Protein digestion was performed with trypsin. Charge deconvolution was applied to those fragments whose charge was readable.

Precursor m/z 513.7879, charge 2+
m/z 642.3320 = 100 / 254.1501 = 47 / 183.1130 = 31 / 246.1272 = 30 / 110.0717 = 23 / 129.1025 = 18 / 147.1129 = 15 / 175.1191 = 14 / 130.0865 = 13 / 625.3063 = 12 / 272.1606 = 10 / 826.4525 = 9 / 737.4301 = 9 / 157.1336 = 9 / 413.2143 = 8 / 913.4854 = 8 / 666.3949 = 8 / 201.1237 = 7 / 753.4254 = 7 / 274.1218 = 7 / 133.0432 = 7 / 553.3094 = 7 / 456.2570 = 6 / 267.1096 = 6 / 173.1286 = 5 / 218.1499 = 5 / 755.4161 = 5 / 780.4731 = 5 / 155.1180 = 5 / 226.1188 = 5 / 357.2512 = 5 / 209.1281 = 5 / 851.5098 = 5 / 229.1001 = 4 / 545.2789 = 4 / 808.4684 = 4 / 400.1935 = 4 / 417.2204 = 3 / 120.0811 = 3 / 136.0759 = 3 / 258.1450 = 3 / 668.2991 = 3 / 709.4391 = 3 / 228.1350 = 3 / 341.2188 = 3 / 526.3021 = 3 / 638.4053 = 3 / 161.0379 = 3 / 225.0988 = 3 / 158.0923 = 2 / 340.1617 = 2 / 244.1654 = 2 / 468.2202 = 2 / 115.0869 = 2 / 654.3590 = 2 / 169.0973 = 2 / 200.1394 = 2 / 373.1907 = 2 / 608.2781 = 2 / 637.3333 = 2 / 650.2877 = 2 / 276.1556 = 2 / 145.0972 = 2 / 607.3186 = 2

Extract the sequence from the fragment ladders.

For the precursor at m/z 513.7879 in charge state 2+, the neutral mass is 1025.561 Da.

The y ladder begins at 19.018 (water plus a proton) and is read from the C-terminus:
y1 175.1191: +156.1013 = R
y3 417.2204: +242.1013 = possibly N + Q
y4 545.2789: +128.0585 = Q
y5 642.3320: +97.0531 = P
y6 755.4161: +113.0841 = L/I
y7 826.4525: +71.0364 = A
y8 913.4854: +87.0329 = S
From the final y ion to the full peptide (MH+): 113.08 = L/I

b ions read from the N-terminal end; the starting point is a proton (1.007):
b2 201.1237: +200.1164 = possibly L/I + S, or T + V
b3 272.1606: +71.0369 = A

Partial sequence: LSALPQ<gap 242.1013>R. Leu and Ile weigh the same, so both are written L.

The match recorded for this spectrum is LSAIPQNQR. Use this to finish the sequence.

NQ accounts for the 242.1013 gap (calc. 242.102).
Peptide mass: 1025.562 Da (calculated).

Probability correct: 99%
Fragment matches:
m/z 158.09: y1-NH3
m/z 173.13: a2
m/z 175.12: y1
m/z 183.11: b2-H2O
m/z 201.12: b2
m/z 226.12: int(PQ)
m/z 244.17: a3
m/z 254.15: b3-H2O
m/z 272.16: b3
m/z 340.16: int(PQN)
m/z 400.19: y3-NH3
m/z 417.22: y3
m/z 468.22: int(PQNQ)
m/z 545.28: y4
m/z 625.31: y5-NH3
m/z 642.33: y5
m/z 755.42: y6
m/z 826.45: y7
m/z 913.49: y8